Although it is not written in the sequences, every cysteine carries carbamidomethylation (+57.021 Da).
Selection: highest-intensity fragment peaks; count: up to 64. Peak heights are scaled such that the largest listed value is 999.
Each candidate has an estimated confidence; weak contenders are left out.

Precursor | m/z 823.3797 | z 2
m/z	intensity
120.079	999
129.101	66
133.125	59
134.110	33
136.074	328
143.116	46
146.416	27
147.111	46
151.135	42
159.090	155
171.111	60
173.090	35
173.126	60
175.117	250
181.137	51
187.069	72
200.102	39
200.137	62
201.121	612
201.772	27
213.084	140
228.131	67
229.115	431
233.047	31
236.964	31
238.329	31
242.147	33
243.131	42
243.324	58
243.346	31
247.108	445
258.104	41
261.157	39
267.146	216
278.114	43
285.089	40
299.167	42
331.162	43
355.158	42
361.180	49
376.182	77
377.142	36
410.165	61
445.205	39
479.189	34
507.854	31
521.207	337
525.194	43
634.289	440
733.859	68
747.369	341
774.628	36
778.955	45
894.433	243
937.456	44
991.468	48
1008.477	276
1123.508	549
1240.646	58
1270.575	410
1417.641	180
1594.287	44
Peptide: DIFFDNFIICADR
Match probability: 0.99
Molecular formula: C75H108N18O22S
Precursor mass error: -9.6 ppm
Matched intensity: 65%
Backbone bonds with an ion: 10 of 12
Protein: Calnexin (CANX, P27824)
Protein positions: 432-444
Protein's organism: Homo sapiens
Residues whose order the peaks leave open: D1-I2, A11-D12
Peaks accounted for: 120.079 = imm. F, 175.117 = y1, 187.069 = int AD, 201.121 = a2, 229.115 = b2, 261.157 = int IF, 361.180 = y3, 376.182 = b3, 377.142 = int FDN, 410.165 = int FFD, 521.207 = y4, 634.289 = y5, 747.369 = y6, 894.433 = y7, 991.468 = y8-NH3, 1008.477 = y8, 1123.508 = y9, 1270.575 = y10, 1417.641 = y11

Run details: The origin of the sample is Homo sapiens. The sample: strain: HCA2-hTert; material: primary fibroblasts; genotype: wild type; treatment: heavy SILAC labeling (13C6 Arg, 13C6 Lys); time: 4 days of labeling; medium: SILAC MEM with 15% dialyzed FBS; setting: confluent quiescent culture; fraction: 5. Fragmentation by HCD.